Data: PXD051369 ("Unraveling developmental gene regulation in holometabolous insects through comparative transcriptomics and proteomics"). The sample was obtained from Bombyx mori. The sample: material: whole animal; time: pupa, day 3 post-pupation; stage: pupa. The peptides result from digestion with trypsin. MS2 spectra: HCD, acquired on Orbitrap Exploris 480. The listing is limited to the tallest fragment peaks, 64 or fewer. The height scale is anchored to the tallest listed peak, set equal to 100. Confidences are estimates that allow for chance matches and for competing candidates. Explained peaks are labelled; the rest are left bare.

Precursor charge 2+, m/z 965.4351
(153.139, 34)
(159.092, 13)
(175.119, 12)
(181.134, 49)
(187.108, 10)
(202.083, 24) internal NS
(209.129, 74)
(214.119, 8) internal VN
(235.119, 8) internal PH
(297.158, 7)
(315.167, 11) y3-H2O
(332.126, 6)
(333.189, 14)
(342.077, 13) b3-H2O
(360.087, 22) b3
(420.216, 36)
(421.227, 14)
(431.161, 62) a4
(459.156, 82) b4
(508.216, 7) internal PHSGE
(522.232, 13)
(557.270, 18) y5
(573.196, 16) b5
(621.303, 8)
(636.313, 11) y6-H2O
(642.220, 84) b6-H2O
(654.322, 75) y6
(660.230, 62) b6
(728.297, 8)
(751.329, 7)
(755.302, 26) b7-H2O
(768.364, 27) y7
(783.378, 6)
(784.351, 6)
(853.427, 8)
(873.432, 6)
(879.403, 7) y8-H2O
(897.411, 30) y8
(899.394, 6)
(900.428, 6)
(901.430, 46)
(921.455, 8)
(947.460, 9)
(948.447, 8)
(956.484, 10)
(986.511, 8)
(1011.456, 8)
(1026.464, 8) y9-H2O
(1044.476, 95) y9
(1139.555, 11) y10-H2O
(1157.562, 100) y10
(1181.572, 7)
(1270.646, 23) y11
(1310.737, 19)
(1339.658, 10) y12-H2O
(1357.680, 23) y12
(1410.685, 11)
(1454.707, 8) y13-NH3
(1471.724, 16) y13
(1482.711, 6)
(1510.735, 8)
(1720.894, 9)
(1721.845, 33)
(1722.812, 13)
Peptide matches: {"C(+39.99)TDVNSIIFENPHSGEK": "70%"}
Measured neutral mass: 1928.856 Da